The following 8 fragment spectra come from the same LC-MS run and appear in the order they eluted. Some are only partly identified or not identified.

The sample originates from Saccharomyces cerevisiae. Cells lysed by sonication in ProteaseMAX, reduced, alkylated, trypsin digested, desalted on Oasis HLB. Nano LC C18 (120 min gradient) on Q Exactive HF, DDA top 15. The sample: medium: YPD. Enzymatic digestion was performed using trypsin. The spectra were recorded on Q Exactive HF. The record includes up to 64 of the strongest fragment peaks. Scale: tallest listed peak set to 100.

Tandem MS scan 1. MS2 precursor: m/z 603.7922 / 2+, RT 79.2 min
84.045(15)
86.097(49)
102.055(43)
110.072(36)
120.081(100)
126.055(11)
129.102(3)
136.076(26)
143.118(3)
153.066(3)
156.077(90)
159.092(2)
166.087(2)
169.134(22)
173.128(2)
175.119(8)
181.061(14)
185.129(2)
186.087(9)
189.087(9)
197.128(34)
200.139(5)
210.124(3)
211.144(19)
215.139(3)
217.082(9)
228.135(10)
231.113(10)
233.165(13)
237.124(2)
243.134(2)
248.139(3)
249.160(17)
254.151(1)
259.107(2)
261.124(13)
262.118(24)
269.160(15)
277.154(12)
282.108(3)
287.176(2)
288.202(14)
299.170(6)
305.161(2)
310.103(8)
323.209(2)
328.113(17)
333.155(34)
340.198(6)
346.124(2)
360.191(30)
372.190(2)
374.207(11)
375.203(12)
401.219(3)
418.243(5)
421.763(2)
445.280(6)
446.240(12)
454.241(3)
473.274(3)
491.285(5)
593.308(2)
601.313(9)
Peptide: ESEFLFNAIH (0.99)
PTMs: none
Chemical formula: C56H79N13O17
Precursor error: -1.5 ppm
Matched intensity: 60%
Backbone bonds with an ion: 7 of 9
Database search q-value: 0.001
Termini: one end was not made by the enzyme
Residues whose order the peaks leave open: E1-S2, F4-L5
Assignments:
84.045(15) (E-H2O immonium)
86.097(49) (L/I immonium)
102.055(43) (a1)
110.072(36) (H immonium)
120.081(100) (F immonium)
126.055(11) (unknown)
129.102(3) (unknown)
136.076(26) (unknown)
143.118(3) (unknown)
153.066(3) (unknown)
156.077(90) (y1)
159.092(2) (unknown)
166.087(2) (unknown)
169.134(22) (unknown)
173.128(2) (unknown)
175.119(8) (unknown)
181.061(14) (unknown)
185.129(2) (int AI)
186.087(9) (int NA)
189.087(9) (a2)
197.128(34) (unknown)
200.139(5) (unknown)
210.124(3) (unknown)
211.144(19) (unknown)
215.139(3) (unknown)
217.082(9) (b2)
228.135(10) (unknown)
231.113(10) (unknown)
233.165(13) (unknown)
237.124(2) (unknown)
243.134(2) (unknown)
248.139(3) (unknown)
249.160(17) (unknown)
254.151(1) (unknown)
259.107(2) (unknown)
261.124(13) (unknown)
262.118(24) (int FN)
269.160(15) (y2)
277.154(12) (unknown)
282.108(3) (unknown)
287.176(2) (unknown)
288.202(14) (unknown)
299.170(6) (int NAI)
305.161(2) (unknown)
310.103(8) (unknown)
323.209(2) (unknown)
328.113(17) (b3-H2O)
333.155(34) (int FNA)
340.198(6) (y3)
346.124(2) (b3)
360.191(30) (unknown)
372.190(2) (unknown)
374.207(11) (unknown)
375.203(12) (int LFN)
401.219(3) (unknown)
418.243(5) (unknown)
421.763(2) (unknown)
445.280(6) (unknown)
446.240(12) (int LFNA)
454.241(3) (y4)
473.274(3) (unknown)
491.285(5) (unknown)
593.308(2) (unknown)
601.313(9) (y5)

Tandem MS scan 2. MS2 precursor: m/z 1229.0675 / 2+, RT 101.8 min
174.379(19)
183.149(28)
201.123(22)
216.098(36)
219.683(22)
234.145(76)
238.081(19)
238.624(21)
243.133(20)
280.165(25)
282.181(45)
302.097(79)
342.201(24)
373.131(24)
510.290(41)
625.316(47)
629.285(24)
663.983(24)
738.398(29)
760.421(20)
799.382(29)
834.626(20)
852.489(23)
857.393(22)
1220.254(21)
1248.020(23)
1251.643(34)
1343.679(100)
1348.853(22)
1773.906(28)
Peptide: ADDASQQFLDDPSSELIDLYSK (0.90)
PTMs: none
Chemical formula: C106H161N25O42
Precursor error: -1.1 ppm
Matched intensity: 37%
Backbone bonds with an ion: 7 of 21
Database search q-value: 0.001
Termini: one end was not made by the enzyme
Residues whose order the peaks leave open: A1-D3, S5-D11, P12-L16, L19-Y20, S21-K22
Assignments:
174.379(19) (unknown)
183.149(28) (unknown)
201.123(22) (unknown)
216.098(36) (unknown)
219.683(22) (unknown)
234.145(76) (y2)
238.081(19) (unknown)
238.624(21) (unknown)
243.133(20) (unknown)
280.165(25) (unknown)
282.181(45) (unknown)
302.097(79) (b3)
342.201(24) (int LID)
373.131(24) (b4)
510.290(41) (y4)
625.316(47) (y5)
629.285(24) (unknown)
663.983(24) (unknown)
738.398(29) (y6)
760.421(20) (unknown)
799.382(29) (unknown)
834.626(20) (unknown)
852.489(23) (unknown)
857.393(22) (unknown)
1220.254(21) (unknown)
1248.020(23) (unknown)
1251.643(34) (y11)
1343.679(100) (unknown)
1348.853(22) (unknown)
1773.906(28) (unknown)

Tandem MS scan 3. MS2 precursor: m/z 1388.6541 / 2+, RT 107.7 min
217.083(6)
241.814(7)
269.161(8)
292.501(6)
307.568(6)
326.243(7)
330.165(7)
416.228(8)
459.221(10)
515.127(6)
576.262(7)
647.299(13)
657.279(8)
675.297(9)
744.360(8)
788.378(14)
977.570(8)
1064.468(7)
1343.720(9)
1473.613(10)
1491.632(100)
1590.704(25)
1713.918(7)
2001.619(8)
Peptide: VILDTGSSNLWVPSNEC(cam)GSLAC(cam)FLH (0.90)
PTMs: carbamidomethylation on C17 and carbamidomethylation on C22
Chemical formula: C121H186N32O39S2
Precursor error: -2.2 ppm
Matched intensity: 66%
Backbone bonds with an ion: 8 of 24
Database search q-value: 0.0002
Termini: one end was not made by the enzyme
Residues whose order the peaks leave open: V1-L3, D4-W11, P13-E16, C17-L20, L24-H25
Assignments:
217.083(6) (int DT)
241.814(7) (unknown)
269.161(8) (y2)
292.501(6) (unknown)
307.568(6) (unknown)
326.243(7) (b3)
330.165(7) (int LDT)
416.228(8) (y3)
459.221(10) (unknown)
515.127(6) (unknown)
576.262(7) (y4)
647.299(13) (y5)
657.279(8) (unknown)
675.297(9) (unknown)
744.360(8) (unknown)
788.378(14) (unknown)
977.570(8) (unknown)
1064.468(7) (y9)
1343.720(9) (unknown)
1473.613(10) (y13-H2O)
1491.632(100) (y13)
1590.704(25) (y14)
1713.918(7) (unknown)
2001.619(8) (unknown)

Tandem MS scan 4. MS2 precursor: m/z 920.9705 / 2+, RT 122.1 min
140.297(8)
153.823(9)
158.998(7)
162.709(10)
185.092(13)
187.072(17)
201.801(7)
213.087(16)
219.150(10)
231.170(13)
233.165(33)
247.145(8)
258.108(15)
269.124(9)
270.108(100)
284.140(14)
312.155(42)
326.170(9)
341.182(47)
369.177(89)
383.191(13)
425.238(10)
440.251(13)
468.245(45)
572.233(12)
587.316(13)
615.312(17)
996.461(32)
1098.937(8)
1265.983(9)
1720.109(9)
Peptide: GEADQAPDVIPGDVVFIV (0.85)
PTMs: none
Chemical formula: C83H129N19O28
Precursor error: +0.5 ppm
Matched intensity: 14%
Backbone bonds with an ion: 5 of 17
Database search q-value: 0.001
Termini: one end was not made by the enzyme
Residues whose order the peaks leave open: G1-E2, D4-A6, P7-I10, P11-F16, I17-V18
Assignments:
140.297(8) (unknown)
153.823(9) (unknown)
158.998(7) (unknown)
162.709(10) (unknown)
185.092(13) (unknown)
187.072(17) (b2)
201.801(7) (unknown)
213.087(16) (unknown)
219.150(10) (unknown)
231.170(13) (y2)
233.165(33) (unknown)
247.145(8) (unknown)
258.108(15) (b3)
269.124(9) (unknown)
270.108(100) (unknown)
284.140(14) (unknown)
312.155(42) (unknown)
326.170(9) (unknown)
341.182(47) (unknown)
369.177(89) (unknown)
383.191(13) (unknown)
425.238(10) (unknown)
440.251(13) (unknown)
468.245(45) (unknown)
572.233(12) (b6)
587.316(13) (unknown)
615.312(17) (unknown)
996.461(32) (b10)
1098.937(8) (unknown)
1265.983(9) (unknown)
1720.109(9) (unknown)

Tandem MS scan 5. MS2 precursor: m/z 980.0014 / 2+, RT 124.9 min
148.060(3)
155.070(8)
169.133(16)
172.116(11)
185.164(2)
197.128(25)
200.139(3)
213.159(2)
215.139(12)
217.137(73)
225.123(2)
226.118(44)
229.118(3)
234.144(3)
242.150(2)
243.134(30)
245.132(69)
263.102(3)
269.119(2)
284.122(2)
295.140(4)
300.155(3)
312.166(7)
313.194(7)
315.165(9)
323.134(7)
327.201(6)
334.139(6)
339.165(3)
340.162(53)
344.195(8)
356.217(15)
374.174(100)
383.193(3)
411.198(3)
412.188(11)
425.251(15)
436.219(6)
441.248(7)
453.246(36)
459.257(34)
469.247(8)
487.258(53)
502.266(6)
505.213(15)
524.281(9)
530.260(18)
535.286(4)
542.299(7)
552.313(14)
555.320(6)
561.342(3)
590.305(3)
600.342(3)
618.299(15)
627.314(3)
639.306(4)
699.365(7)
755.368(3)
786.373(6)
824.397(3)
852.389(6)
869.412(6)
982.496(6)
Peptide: MIEIMLPVFDAPQNLVE (0.35)
Assignments:
148.060(3) (y1)
155.070(8) (unknown)
169.133(16) (unknown)
172.116(11) (unknown)
185.164(2) (unknown)
197.128(25) (unknown)
200.139(3) (unknown)
213.159(2) (unknown)
215.139(12) (unknown)
217.137(73) (a2)
225.123(2) (unknown)
226.118(44) (unknown)
229.118(3) (y2-H2O)
234.144(3) (unknown)
242.150(2) (unknown)
243.134(30) (unknown)
245.132(69) (b2)
263.102(3) (unknown)
269.119(2) (unknown)
284.122(2) (int DAP)
295.140(4) (unknown)
300.155(3) (unknown)
312.166(7) (unknown)
313.194(7) (unknown)
315.165(9) (unknown)
323.134(7) (unknown)
327.201(6) (int NLV)
334.139(6) (int FDA)
339.165(3) (unknown)
340.162(53) (int PQN)
344.195(8) (int PVF)
356.217(15) (int IEI)
374.174(100) (b3)
383.193(3) (unknown)
411.198(3) (int APQN)
412.188(11) (unknown)
425.251(15) (unknown)
436.219(6) (unknown)
441.248(7) (unknown)
453.246(36) (int PQNL)
459.257(34) (unknown)
469.247(8) (b4-H2O)
487.258(53) (b4)
502.266(6) (unknown)
505.213(15) (unknown)
524.281(9) (unknown)
530.260(18) (int PVFDA)
535.286(4) (unknown)
542.299(7) (unknown)
552.313(14) (int PQNLV)
555.320(6) (unknown)
561.342(3) (unknown)
590.305(3) (a5)
600.342(3) (unknown)
618.299(15) (b5)
627.314(3) (int PVFDAP)
639.306(4) (unknown)
699.365(7) (y6)
755.368(3) (unknown)
786.373(6) (unknown)
824.397(3) (unknown)
852.389(6) (unknown)
869.412(6) (unknown)
982.496(6) (unknown)

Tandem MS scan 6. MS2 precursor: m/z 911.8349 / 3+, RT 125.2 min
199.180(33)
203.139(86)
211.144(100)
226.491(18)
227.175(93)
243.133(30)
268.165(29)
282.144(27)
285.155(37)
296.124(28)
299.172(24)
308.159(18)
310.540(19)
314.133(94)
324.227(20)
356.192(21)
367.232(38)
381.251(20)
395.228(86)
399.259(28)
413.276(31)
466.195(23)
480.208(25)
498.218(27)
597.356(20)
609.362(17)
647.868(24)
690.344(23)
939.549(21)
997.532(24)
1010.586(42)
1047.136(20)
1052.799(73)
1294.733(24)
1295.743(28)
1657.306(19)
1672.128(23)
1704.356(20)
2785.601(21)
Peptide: ILATLQGLEAVNAVLESTPDTPSPLIA (0.90)
PTMs: none
Chemical formula: C122H205N29O41
Precursor error: -0.7 ppm
Matched intensity: 58%
Backbone bonds with an ion: 8 of 26
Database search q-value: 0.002
Termini: one end was not made by the enzyme
Residues whose order the peaks leave open: A3-T4, L5-E9, V11-A13, V14-T21, P22-S23, P24-L25, I26-A27
Assignments:
199.180(33) (a2)
203.139(86) (y2)
211.144(100) (unknown)
226.491(18) (unknown)
227.175(93) (b2)
243.133(30) (unknown)
268.165(29) (unknown)
282.144(27) (int PSP)
285.155(37) (int AVN)
296.124(28) (int TPD-H2O)
299.172(24) (int LQG)
308.159(18) (unknown)
310.540(19) (unknown)
314.133(94) (int TPD)
324.227(20) (int PLI)
356.192(21) (int AVNA)
367.232(38) (unknown)
381.251(20) (b4-H2O)
395.228(86) (int PSPL)
399.259(28) (b4)
413.276(31) (y4)
466.195(23) (unknown)
480.208(25) (unknown)
498.218(27) (int PDTPS)
597.356(20) (y6)
609.362(17) (unknown)
647.868(24) (unknown)
690.344(23) (unknown)
939.549(21) (b9)
997.532(24) (unknown)
1010.586(42) (b10)
1047.136(20) (unknown)
1052.799(73) (unknown)
1294.733(24) (b13)
1295.743(28) (b13 M+1)
1657.306(19) (unknown)
1672.128(23) (unknown)
1704.356(20) (unknown)
2785.601(21) (unknown)

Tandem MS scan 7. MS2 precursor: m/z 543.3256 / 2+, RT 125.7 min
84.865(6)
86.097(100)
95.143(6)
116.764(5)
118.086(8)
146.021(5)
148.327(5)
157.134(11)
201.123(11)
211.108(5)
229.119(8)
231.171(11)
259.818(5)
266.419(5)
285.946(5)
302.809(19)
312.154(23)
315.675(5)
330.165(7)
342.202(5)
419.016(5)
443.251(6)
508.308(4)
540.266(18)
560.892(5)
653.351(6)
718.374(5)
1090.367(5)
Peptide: EVIDTILALV (0.75)
Assignments:
84.865(6) (unknown)
86.097(100) (L/I immonium)
95.143(6) (unknown)
116.764(5) (unknown)
118.086(8) (y1)
146.021(5) (unknown)
148.327(5) (unknown)
157.134(11) (unknown)
201.123(11) (a2)
211.108(5) (b2-H2O)
229.119(8) (b2)
231.171(11) (y2)
259.818(5) (unknown)
266.419(5) (unknown)
285.946(5) (unknown)
302.809(19) (unknown)
312.154(23) (int IDT-H2O)
315.675(5) (unknown)
330.165(7) (int IDT)
342.202(5) (b3)
419.016(5) (unknown)
443.251(6) (int IDTI)
508.308(4) (unknown)
540.266(18) (b5-H2O)
560.892(5) (unknown)
653.351(6) (b6-H2O)
718.374(5) (unknown)
1090.367(5) (unknown)

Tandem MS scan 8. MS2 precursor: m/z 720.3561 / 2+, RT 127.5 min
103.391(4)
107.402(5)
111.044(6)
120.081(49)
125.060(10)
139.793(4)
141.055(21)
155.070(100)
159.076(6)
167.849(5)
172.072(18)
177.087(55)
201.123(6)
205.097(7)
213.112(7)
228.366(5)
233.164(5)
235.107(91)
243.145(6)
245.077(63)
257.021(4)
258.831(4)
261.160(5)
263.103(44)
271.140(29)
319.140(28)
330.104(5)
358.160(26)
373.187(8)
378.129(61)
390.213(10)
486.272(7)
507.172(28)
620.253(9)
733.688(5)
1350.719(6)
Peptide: DFDEIIFGNVLSA (0.80)
Assignments:
103.391(4) (unknown)
107.402(5) (unknown)
111.044(6) (unknown)
120.081(49) (F immonium)
125.060(10) (unknown)
139.793(4) (unknown)
141.055(21) (unknown)
155.070(100) (unknown)
159.076(6) (y2-H2O)
167.849(5) (unknown)
172.072(18) (int GN)
177.087(55) (y2)
201.123(6) (int LS)
205.097(7) (int FG)
213.112(7) (unknown)
228.366(5) (unknown)
233.164(5) (int IF-CO)
235.107(91) (a2)
243.145(6) (unknown)
245.077(63) (int DE)
257.021(4) (unknown)
258.831(4) (unknown)
261.160(5) (int IF)
263.103(44) (b2)
271.140(29) (int GNV)
319.140(28) (int FGN)
330.104(5) (unknown)
358.160(26) (int DEI)
373.187(8) (unknown)
378.129(61) (b3)
390.213(10) (unknown)
486.272(7) (unknown)
507.172(28) (b4)
620.253(9) (b5)
733.688(5) (unknown)
1350.719(6) (unknown)